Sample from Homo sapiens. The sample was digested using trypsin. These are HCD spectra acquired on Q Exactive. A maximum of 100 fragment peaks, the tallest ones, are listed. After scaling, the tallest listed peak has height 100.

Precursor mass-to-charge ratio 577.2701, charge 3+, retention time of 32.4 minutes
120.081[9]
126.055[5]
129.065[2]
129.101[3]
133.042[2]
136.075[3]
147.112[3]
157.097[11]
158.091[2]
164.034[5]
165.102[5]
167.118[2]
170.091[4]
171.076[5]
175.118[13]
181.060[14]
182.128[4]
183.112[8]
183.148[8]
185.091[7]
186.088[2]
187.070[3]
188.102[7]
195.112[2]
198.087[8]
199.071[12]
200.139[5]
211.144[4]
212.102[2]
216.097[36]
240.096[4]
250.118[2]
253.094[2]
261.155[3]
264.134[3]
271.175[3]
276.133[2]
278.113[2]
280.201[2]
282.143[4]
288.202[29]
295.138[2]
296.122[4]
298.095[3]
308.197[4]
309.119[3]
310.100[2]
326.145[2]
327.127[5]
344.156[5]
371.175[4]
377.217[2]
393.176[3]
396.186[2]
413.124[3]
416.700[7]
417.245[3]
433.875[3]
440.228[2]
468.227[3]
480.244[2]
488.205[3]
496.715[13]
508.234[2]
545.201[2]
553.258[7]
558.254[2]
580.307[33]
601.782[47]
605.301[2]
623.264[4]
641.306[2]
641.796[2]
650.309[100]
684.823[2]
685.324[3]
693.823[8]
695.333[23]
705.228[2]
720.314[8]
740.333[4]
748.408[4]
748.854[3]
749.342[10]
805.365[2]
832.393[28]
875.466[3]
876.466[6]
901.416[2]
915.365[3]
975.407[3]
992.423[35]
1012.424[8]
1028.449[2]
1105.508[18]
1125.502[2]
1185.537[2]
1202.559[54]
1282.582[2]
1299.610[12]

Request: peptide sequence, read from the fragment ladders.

Precursor record: m/z 577.2701 | charge 3+ | neutral mass 1728.788 Da.

In the y series, reading runs from the C-terminus and begins at water plus a proton (19.018):
y1 175.118: +156.100 = R
y2 288.202: +113.084 = L/I
y3 417.245: +129.043 = E
y4 580.307: +163.062 = Y
y5 695.333: +115.026 = D
y6 832.393: +137.060 = H
y7 992.423: +160.030 = C(+57.02)
y8 1105.508: +113.085 = L/I
y9 1202.559: +97.051 = P
y10 1299.610: +97.051 = P
Delta (MH+ - last y): 430.19 = residues left unassigned

b series from the N-terminal end, starting value H+ (1.007):
b2 216.097: +215.090 = a mass that would fit N + T, or Q + S
b3 344.156: +128.059 = Q

Given the precursor mass, the b ion at 344.156 and the y ion at 1299.610 break bonds that are 87.04 apart: S

From these steps alone: (215.090 Da)QSPPLC(cam)HDYELR. Any L could be I.

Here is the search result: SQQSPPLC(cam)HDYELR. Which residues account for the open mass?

The gap of 215.090 is SQ, calculated 215.091.
Whole peptide: calculated 1728.789 Da, measured 1728.788.

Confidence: near certain, 99%
Fragment matches: y10 2+ at 650.309, y9 at 1202.559, y9 2+ at 601.782, b2 at 216.097, y7 at 992.423, y4 at 580.307, y2 at 288.202, y6 at 832.393, y5 at 695.333, y8 at 1105.508, y1 at 175.118, y7 2+ at 496.715, y10 at 1299.610, b2-NH3 at 199.071, internal SP-CO at 157.097, y12-NH3 2+ at 749.342, internal PL-CO at 183.148, b2-H2O at 198.087, internal PPLC(cam)HD at 720.314, y11 2+ at 693.823, y8 2+ at 553.258, a2 at 188.102, internal SP at 185.091, y6 2+ at 416.700, b3 at 344.156, b3-NH3 at 327.127, y4-NH3 2+ at 282.143, internal PL at 211.144, internal PPL at 308.197, internal PLC(cam) at 371.175, y3 at 417.245, y2-NH3 at 271.175, internal C(cam)HD at 413.124, internal C(cam)H at 298.095, y7-NH3 2+ at 488.205, imm(Y) at 136.075, internal PPLC(cam) at 468.227, y12-H2O 2+ at 748.854, y11-H2O 2+ isotope at 685.324, imm(C(cam)) at 133.042, y9-NH3 at 1185.537, y10-H2O 2+ at 641.306, y11-H2O 2+ at 684.823, internal HD at 253.094, b3-H2O at 326.145, y10-NH3 2+ at 641.796, internal PP-CO at 167.118, internal PP at 195.112, internal HDYE at 545.201, y1-NH3 at 158.091, internal PLC(cam)H at 508.234, y10-NH3 at 1282.582